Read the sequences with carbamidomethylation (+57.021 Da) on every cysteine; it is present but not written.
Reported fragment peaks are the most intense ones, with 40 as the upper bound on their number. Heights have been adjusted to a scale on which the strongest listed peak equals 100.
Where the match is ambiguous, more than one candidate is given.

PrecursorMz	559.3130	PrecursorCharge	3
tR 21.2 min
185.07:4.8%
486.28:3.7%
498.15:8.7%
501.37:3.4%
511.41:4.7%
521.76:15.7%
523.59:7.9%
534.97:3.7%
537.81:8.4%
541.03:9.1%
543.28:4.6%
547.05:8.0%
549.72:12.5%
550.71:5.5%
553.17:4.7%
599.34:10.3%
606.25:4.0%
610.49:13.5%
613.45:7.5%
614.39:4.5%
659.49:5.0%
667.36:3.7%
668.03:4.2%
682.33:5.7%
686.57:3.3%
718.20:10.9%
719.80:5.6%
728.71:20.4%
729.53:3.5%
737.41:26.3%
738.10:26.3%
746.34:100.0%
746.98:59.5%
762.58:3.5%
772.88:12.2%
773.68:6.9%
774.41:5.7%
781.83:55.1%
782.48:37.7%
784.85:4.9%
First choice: IAGTNPKTYMPKLNK (firm)
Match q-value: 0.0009
Species: Lactiplantibacillus plantarum
Observed mass: 1674.917 Da
Residues the ladder does not order: P6-K7, T8-M10, P11-K15
Peak labels:
185.07:4.8% b2
486.28:3.7% unknown
498.15:8.7% y8^2 or y13^3
501.37:3.4% unknown
511.41:4.7% unknown
521.76:15.7% y14^3
523.59:7.9% unknown
534.97:3.7% unknown
537.81:8.4% unknown
541.03:9.1% unknown
543.28:4.6% unknown
547.05:8.0% unknown
549.72:12.5% unknown
550.71:5.5% unknown
553.17:4.7% unknown
599.34:10.3% y5
606.25:4.0% unknown
610.49:13.5% y10^2
613.45:7.5% unknown
614.39:4.5% unknown
659.49:5.0% unknown
667.36:3.7% y11^2
668.03:4.2% unknown
682.33:5.7% b7
686.57:3.3% unknown
718.20:10.9% y12^2
719.80:5.6% unknown
728.71:20.4% unknown
729.53:3.5% unknown
737.41:26.3% y13-18^2
738.10:26.3% unknown
746.34:100.0% y13^2
746.98:59.5% unknown
762.58:3.5% unknown
772.88:12.2% y14-18^2
773.68:6.9% unknown
774.41:5.7% unknown
781.83:55.1% y14^2
782.48:37.7% unknown
784.85:4.9% unknown

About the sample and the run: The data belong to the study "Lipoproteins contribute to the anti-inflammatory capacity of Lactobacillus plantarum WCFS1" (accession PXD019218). Taxonomy: Lactiplantibacillus plantarum WCFS1. Lactobacillus plantarum WCFS1 wild type and its lgt (prolipoprotein diacylglyceryl transferase) deletion mutant were compared by proteomics of culture supernatant proteins. The aim was to see how loss of lipoprotein acylation changes the secreted proteins, including release of lipoproteins. Recorded for this sample: strain: WCFS1; material: culture supernatant proteins; medium: chemically defined medium; extract: TCA precipitation, SDS-PAGE gel slices; genotype: lgt deletion mutant; fraction: gel slice 5. The peptides result from digestion with trypsin. The peptide ions were fragmented by CID; the mass spectrometer was LTQ Orbitrap. MS2 resolution: low (0.5 m/z tolerance).